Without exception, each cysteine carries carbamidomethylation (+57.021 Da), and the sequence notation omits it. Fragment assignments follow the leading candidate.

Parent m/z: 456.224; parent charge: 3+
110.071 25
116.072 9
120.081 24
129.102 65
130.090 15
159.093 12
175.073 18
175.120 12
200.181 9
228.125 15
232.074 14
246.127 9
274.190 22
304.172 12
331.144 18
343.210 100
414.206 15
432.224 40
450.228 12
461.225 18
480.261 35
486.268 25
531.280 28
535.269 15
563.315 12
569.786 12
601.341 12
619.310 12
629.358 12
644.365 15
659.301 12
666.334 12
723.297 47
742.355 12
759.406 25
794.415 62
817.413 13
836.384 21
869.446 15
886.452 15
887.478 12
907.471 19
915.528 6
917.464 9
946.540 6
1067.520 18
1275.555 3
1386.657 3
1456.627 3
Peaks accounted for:
- a2, 175.073
- y1, 175.120
- y3-H2O, 414.206
- y3, 432.224
- precursor-H2O+++, 450.228
- y4, 531.280
- y5, 644.365
- b6, 723.297
- y6, 759.406
- b7, 836.384
- y7, 887.478
First choice: DSNYKDIVQER (firm, 99%)
Molecular formula: C57H91N17O22 | Calculated monoisotopic mass: 1365.6525 Da | Intensity explained: 26% | Precursor neutral mass: 1365.650 Da | Order not shown by the fragments: D1-Y4, Q9-E10

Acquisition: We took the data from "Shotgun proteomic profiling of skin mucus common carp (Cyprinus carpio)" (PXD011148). The sample analysed here came from Cyprinus carpio. The proteins underwent trypsin digestion. Mass spectrometer used: TripleTOF 5600.